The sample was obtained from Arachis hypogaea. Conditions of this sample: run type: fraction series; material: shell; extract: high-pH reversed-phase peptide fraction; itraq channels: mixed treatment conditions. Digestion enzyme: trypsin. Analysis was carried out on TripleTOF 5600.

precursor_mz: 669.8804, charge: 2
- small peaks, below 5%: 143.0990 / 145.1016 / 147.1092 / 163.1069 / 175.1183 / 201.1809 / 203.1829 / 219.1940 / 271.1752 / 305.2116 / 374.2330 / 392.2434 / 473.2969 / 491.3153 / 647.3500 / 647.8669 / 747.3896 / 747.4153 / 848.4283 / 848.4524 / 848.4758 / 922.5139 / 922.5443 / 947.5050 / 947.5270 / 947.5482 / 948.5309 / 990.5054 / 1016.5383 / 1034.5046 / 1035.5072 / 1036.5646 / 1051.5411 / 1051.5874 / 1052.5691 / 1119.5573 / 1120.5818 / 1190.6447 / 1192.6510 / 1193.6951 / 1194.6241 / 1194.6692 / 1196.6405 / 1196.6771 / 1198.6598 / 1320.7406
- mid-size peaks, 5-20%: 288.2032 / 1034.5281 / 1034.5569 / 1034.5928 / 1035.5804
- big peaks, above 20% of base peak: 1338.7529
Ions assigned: [(175.1183, "y1 +R"), (288.2032, "y2 +L"), (747.3896, "y7"), (848.4524, "y8 +T"), (947.5050, "y9 +V"), (392.2434, "b1 +(+304.21)-S"), (491.3153, "b2 +V"), (922.5139, "b7"), (1051.5411, "b8 +E"), (271.1752, "y2-NH3"), (473.2969, "b2-H2O"), (1338.7529, "p"), (305.2116, "tag ion")]
Top candidate: (+304.21)-SVTTSAAELR (confidence 0.99)
Monoisotopic mass: 1337.7457 Da
Precursor error: +0.4 ppm
Matched intensity: 59%
Protein: Pyruvate dehydrogenase E1 component subunit alpha (Ahy_A03g011010, A0A444ZV61)
Protein positions: 55-64
Precursor neutral mass: 1337.746 Da
Order not shown by the fragments: T4-A7